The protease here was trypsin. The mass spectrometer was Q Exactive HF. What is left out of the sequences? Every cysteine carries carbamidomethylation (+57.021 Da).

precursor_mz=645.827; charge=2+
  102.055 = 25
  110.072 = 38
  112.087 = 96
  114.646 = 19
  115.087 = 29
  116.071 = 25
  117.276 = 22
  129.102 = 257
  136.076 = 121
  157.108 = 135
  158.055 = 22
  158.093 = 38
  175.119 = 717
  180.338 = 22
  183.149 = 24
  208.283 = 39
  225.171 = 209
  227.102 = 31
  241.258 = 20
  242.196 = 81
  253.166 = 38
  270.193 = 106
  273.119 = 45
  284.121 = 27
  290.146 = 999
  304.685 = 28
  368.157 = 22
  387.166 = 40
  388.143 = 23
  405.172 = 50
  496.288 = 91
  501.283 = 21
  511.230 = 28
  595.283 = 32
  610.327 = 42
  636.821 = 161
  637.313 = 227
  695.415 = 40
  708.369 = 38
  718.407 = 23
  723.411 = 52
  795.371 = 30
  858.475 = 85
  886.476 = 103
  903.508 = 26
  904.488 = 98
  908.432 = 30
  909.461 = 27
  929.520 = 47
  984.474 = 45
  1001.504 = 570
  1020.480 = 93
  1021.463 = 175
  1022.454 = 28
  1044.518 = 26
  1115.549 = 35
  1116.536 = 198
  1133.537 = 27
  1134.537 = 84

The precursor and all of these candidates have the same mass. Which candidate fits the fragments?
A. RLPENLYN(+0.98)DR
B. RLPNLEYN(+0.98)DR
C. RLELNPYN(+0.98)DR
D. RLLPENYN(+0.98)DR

Final answer: A, RLPENLYN(+0.98)DR. Tally of matched b and y ions: 14 for A, 11 for B, 11 for C and 11 for D.

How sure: 99%
Peak labels:
102.055	imm E
112.087	imm R-NH3
136.076	imm Y
157.108	y1-H2O
158.093	y1-NH3
175.119	y1
227.102	internal-PE
242.196	a2
253.166	b2-NH3
270.193	b2
273.119	y2-NH3
290.146	y2
387.166	y3-H2O
388.143	y3-NH3
405.172	y3
496.288	b4
511.230	y8 2+
610.327	b5
636.821	p-H2O 2+
637.313	p-NH3 2+
695.415	a6
723.411	b6
795.371	y6
886.476	b7
984.474	b8-NH3
1001.504	b8
1021.463	y8
1116.536	b9
1134.537	y9